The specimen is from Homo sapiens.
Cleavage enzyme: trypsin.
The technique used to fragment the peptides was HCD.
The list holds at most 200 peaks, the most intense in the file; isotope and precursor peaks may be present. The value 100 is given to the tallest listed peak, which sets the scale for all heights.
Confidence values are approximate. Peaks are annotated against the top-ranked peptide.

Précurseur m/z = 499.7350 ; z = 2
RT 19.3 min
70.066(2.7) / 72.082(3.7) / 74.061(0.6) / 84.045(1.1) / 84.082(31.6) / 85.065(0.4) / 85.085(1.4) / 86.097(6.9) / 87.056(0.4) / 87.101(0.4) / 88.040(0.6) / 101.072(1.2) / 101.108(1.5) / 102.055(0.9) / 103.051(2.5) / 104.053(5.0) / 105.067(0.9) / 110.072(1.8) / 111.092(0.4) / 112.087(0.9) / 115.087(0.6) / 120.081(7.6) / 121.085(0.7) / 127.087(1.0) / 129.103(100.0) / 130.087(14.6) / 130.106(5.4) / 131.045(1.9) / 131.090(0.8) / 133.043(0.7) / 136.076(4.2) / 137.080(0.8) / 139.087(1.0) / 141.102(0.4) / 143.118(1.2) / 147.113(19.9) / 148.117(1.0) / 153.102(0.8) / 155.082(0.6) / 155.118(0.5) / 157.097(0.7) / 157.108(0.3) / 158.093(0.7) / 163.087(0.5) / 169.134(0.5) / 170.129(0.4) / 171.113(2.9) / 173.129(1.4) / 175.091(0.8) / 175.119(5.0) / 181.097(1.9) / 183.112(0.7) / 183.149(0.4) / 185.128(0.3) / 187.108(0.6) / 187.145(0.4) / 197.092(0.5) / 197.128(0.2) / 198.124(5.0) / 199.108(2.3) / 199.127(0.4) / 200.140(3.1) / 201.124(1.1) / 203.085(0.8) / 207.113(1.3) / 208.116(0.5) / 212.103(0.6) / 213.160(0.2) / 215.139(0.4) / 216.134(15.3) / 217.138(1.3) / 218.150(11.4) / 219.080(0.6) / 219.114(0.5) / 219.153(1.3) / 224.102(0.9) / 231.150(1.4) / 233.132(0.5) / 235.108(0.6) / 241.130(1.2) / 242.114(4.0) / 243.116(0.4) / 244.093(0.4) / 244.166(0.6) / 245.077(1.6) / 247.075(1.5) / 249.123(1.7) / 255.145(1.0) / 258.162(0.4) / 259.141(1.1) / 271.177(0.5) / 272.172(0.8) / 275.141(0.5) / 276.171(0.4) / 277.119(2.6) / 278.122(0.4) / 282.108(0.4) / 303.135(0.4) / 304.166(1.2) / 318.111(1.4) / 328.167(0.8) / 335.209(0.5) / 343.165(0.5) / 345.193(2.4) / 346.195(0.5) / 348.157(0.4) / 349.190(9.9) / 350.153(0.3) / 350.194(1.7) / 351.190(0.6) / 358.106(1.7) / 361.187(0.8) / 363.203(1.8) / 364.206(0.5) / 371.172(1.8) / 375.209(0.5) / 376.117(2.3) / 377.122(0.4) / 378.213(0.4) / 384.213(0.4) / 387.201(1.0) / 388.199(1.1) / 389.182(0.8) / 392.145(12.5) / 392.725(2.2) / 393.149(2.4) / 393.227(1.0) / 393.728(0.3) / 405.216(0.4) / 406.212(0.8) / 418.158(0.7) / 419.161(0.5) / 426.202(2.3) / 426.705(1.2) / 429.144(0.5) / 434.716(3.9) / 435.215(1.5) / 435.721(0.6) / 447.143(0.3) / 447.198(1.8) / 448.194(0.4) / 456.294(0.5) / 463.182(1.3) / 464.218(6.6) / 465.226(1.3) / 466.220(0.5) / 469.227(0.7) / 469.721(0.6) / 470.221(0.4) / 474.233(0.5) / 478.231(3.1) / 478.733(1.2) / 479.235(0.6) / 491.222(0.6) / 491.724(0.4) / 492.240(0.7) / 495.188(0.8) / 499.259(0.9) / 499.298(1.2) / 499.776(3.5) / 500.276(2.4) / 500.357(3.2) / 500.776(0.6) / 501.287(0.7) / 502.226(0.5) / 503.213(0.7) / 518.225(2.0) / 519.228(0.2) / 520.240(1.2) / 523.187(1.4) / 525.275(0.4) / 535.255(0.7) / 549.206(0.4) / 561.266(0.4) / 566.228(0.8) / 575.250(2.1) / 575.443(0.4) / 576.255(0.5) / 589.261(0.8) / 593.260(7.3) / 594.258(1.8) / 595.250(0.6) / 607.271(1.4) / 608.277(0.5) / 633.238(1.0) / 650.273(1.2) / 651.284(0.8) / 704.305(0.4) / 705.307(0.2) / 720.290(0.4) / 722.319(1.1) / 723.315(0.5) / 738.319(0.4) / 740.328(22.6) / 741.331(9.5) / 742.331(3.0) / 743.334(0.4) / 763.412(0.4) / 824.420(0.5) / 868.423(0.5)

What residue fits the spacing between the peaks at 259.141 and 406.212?
Observed 147.071, residue mass 147.068, matched to phenylalanine (F).

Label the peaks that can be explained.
{"129.103": "y1-H2O", "84.082": "imm K-NH3", "740.328": "y6", "147.113": "y1", "130.087": "y1-NH3", "392.145": "int FED", "218.150": "y2", "349.190": "y3", "741.331": "y6 isotope", "120.081": "imm F", "593.260": "y5", "464.218": "y4", "130.106": "y1-H2O isotope", "104.053": "imm M", "242.114": "b2-NH3", "434.716": "y7++", "200.140": "y2-H2O", "742.331": "y6 2nd isotope", "103.051": "a1", "393.149": "int FED isotope", "426.202": "y7-NH3++", "376.117": "int EDM", "575.250": "y5-H2O", "518.225": "b4-NH3", "131.045": "b1", "594.258": "y5 isotope", "350.194": "y3 isotope", "358.106": "int EDM-H2O", "101.108": "imm K", "435.215": "y7++ isotope", "85.085": "imm K-NH3 isotope", "318.111": "int DMA", "523.187": "int FEDM", "219.153": "y2 isotope", "241.130": "b2-H2O", "520.240": "int KFED", "650.273": "b5", "426.705": "y7-NH3++ isotope", "201.124": "y2-NH3", "259.141": "b2", "388.199": "b3-H2O", "722.319": "y6-H2O", "84.045": "imm E-H2O", "387.201": "int KFE-H2O", "148.117": "y1 isotope", "102.055": "imm E", "224.102": "y4-NH3++", "406.212": "b3", "131.090": "y1-NH3 isotope", "389.182": "b3-NH3", "121.085": "imm F isotope", "535.255": "b4", "491.222": "precursor-NH3++", "435.721": "y7++ 2nd isotope", "88.040": "imm D", "868.423": "y7", "576.255": "y5-H2O isotope", "491.724": "precursor-NH3++ isotope", "378.213": "a3", "243.116": "b2-NH3 isotope", "377.122": "int EDM isotope", "743.334": "y6 3rd isotope", "405.216": "int KFE", "519.228": "b4-NH3 isotope"}

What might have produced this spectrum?
[+43.0058]-SKFEDMAK, probability 0.99

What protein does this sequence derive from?
High mobility group protein B2 (HMGB2, P26583), residues 58 to 65.

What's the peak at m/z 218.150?
The ion observed at m/z 218.150 is y2. It represents the last 2 residues (AK), charge 1+.

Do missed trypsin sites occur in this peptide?
The sequence shows 1: after K2.